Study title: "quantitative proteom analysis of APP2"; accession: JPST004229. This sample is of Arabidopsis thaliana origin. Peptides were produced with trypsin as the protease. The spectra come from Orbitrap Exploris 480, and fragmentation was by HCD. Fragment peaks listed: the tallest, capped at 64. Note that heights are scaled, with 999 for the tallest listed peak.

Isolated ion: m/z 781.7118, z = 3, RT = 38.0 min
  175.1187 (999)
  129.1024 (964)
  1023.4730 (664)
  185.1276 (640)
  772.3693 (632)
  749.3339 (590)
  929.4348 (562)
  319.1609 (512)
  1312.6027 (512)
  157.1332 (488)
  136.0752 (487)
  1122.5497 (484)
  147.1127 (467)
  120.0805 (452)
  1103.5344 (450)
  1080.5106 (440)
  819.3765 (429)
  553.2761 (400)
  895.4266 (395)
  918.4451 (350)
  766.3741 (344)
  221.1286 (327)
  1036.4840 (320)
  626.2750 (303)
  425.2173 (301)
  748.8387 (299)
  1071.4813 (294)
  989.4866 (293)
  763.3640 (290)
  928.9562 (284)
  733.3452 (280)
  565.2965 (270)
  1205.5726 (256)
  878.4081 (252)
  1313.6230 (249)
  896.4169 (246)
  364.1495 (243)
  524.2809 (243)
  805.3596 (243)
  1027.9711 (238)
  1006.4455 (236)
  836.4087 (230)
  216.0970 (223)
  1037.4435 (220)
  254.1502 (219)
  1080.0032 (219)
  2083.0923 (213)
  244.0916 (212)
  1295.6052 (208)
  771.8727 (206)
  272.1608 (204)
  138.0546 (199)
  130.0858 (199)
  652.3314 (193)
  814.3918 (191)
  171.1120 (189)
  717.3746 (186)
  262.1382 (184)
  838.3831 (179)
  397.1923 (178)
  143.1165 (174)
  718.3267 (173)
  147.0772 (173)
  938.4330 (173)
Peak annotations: 175.1187 is y1 | 425.2173 is y3 | 553.2761 is y4 | 652.3314 is y5 | 766.3741 is y6 | 895.4266 is y7 | 1023.4730 is y8 | 1122.5497 is y9 | 1312.6027 is y10 | 878.4081 is y14^2 | 928.9562 is y15^2 | 1036.4840 is y17^2 | 1080.0032 is y18^2 | 185.1276 is b2 | 272.1608 is b3 | 1006.4455 is y8-NH3 | 1295.6052 is y10-NH3 | 1027.9711 is y17-NH3^2 | 1071.4813 is y18-NH3^2 | 254.1502 is b3-H2O | 157.1332 is a2 | 136.0752 is Y immonium | 1080.5106 is y18^2 isotope
Best hit: LASSQTEADKW(+3.99)VQENVQSYR
Confidence: high, 90%
Chemical formula: C99H155N29O37; Calculated monoisotopic mass: 2342.1139 Da; Intensity explained: 41%; Observed mass: 2342.114 Da; Residues whose order the peaks leave open: L1-A2, S4-Q5, E7-K10, S18-Y19